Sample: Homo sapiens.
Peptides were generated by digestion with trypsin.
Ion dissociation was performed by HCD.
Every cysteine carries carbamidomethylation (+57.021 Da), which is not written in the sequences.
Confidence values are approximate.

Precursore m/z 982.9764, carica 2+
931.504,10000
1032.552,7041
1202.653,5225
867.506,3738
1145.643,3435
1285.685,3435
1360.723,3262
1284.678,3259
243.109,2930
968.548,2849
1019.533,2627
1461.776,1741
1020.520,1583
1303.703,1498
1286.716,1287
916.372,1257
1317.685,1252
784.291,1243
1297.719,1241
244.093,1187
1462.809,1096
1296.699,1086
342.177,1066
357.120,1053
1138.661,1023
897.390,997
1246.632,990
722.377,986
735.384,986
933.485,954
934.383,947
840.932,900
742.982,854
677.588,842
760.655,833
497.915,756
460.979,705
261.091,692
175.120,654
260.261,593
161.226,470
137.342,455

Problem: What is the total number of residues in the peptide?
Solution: 18 amino acid residues.

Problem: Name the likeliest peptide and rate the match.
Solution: ENMETGTGLTPVM[Oxidation]TQALR, 0.99

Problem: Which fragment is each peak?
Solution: 175.120 is y_1 | 244.093 is b_2 | 261.091 is internal-ME | 357.120 is b_3-H2O | 722.377 is y_14-H2O^2 | 735.384 is y_6 | 867.506 is y_8-CH4SO | 916.372 is b_9-NH3 | 931.504 is y_8 | 968.548 is y_9-CH4SO | 1032.552 is y_9 | 1138.661 is y_11-CH4SO | 1145.643 is y_10 | 1202.653 is y_11 | 1285.685 is y_12-H2O | 1303.703 is y_12 | 1360.723 is y_13 | 1461.776 is y_14

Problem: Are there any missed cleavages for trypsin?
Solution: None were missed.